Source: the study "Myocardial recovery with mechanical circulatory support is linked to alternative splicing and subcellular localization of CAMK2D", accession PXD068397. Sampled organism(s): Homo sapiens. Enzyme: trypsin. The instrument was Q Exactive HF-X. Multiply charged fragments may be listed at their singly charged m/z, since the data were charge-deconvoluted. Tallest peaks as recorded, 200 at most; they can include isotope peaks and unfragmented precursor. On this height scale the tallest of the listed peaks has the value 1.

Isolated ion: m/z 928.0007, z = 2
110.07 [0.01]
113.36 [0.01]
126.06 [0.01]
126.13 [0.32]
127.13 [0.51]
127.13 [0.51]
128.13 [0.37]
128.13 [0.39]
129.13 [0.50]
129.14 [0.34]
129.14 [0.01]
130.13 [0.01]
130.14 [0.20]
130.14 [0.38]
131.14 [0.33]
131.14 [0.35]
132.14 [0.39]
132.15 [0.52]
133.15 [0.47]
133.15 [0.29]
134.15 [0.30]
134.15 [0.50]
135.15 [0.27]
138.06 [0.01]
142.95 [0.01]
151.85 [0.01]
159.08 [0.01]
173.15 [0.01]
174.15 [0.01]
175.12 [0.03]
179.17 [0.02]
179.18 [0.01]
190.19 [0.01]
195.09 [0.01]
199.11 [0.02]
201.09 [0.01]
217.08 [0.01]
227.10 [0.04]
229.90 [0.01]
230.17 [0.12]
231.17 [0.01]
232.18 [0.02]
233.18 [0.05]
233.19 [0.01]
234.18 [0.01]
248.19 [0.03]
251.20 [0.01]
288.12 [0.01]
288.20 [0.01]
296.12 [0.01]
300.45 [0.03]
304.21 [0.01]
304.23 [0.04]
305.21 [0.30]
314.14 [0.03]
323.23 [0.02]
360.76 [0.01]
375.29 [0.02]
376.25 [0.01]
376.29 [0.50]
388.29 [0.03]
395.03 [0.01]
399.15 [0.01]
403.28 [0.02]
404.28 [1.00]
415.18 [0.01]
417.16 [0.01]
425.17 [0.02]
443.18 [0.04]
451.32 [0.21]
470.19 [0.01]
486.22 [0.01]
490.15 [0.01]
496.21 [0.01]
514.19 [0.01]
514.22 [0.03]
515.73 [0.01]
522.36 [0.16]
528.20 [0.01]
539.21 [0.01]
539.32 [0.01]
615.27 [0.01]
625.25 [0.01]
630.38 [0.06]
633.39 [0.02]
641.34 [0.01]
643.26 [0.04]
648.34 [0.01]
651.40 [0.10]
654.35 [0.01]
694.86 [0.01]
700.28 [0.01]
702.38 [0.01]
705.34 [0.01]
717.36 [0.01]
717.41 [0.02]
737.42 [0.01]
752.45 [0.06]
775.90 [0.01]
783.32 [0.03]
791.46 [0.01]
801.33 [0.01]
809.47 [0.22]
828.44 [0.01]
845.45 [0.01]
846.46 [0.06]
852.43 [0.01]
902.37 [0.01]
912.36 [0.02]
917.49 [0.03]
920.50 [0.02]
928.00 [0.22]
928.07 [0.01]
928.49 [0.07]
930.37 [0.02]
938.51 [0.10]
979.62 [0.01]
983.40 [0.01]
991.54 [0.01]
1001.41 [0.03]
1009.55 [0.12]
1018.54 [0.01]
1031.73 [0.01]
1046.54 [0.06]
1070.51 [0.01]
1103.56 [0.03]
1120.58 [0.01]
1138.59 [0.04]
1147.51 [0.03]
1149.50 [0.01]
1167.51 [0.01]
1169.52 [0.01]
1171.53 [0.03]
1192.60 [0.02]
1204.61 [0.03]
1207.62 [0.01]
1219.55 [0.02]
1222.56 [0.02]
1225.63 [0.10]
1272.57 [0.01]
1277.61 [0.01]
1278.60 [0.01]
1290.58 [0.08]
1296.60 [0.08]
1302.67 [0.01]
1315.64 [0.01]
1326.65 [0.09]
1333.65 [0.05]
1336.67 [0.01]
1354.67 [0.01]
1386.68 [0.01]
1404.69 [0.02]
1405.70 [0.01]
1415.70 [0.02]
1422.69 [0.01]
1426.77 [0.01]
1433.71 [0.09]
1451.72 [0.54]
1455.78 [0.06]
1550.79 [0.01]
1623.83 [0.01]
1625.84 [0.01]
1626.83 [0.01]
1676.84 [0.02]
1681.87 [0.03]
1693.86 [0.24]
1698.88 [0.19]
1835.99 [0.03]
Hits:
#1 (+304.21)-VPESEAEGTEAK(+304.21) (0.99)
Theoretical neutral mass: 1853.9868 Da
Share of listed intensity explained: 85%
Source protein: EH domain-binding protein 1-like protein 1 (EHBP1L1, Q8N3D4)
Protein's organism: Homo sapiens
Assigned peaks: 451.32 y1+, 522.36 y2+, 651.40 y3+, 752.45 y4+, 809.47 y5+, 938.51 y6+, 1009.55 y7+, 1138.59 y8+, 1225.63 y9+, 1354.67 y10+, 1451.72 y11+, 404.28 b1+, 630.38 b3+, 717.41 b4+, 846.46 b5+, 917.49 b6+, 1046.54 b7+, 1103.56 b8+, 1204.61 b9+, 1333.65 b10+, 1404.69 b11+, 633.39 y3-H2O+, 791.46 y5-H2O+, 920.50 y6-H2O+, 991.54 y7-H2O+, 1120.58 y8-H2O+, 1207.62 y9-H2O+, 1336.67 y10-H2O+, 1433.71 y11-H2O+, 717.36 y11-H2O++, 828.44 b5-H2O+, 1315.64 b10-H2O+, 1386.68 b11-H2O+, 376.29 a1+, 1018.54 a7+, 928.00 parent++, 159.08 internal GT, 199.11 internal PE-CO, 201.09 internal EA, 217.08 internal ES, 227.10 internal PE, 288.12 internal SEA, 296.12 internal PES-H2O, 314.14 internal PES, 417.16 internal ESEA, 443.18 internal PESE, 514.22 internal PESEA, 643.26 internal PESEAE, 305.21 tag ion, 126.13 reporter, 127.13 reporter, 127.13 reporter, 128.13 reporter, 128.13 reporter, 129.13 reporter, 129.14 reporter, 129.14 reporter, 130.13 reporter, 130.14 reporter, 130.14 reporter, 131.14 reporter, 131.14 reporter, 132.14 reporter, 132.15 reporter, 133.15 reporter, 133.15 reporter, 134.15 reporter, 134.15 reporter, 135.15 reporter